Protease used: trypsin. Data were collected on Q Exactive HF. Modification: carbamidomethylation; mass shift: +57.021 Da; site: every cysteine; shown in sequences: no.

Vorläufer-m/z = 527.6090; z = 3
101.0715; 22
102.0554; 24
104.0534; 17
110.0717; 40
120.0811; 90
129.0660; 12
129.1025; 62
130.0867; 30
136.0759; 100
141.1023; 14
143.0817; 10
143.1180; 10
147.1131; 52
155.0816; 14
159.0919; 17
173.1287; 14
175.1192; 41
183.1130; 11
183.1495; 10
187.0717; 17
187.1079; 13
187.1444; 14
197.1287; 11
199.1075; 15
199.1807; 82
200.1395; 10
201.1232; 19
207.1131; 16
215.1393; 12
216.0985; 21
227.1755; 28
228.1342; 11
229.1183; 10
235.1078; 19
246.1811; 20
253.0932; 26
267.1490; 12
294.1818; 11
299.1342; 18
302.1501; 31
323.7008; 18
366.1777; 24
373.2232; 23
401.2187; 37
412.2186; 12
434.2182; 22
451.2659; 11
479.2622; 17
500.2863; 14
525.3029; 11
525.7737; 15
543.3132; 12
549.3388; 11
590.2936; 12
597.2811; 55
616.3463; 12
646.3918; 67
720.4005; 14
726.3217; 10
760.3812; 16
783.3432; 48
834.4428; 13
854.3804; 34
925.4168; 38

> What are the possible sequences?
LLSQTIAAGEYCVR
Conf.: near certain, 99%

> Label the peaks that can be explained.
175.1192: y1
434.2182: y3
597.2811: y4
726.3217: y5
783.3432: y6
854.3804: y7
925.4168: y8
227.1755: b2
543.3132: b5
525.3029: b5-H2O
199.1807: a2
101.0715: immonium Q
102.0554: immonium E
136.0759: immonium Y

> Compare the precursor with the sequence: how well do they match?
The calculated m/z comes out at 527.6082, for an error of +1.5 ppm.

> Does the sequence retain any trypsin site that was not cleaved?
No missed sites.

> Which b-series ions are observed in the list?
b2 and b5.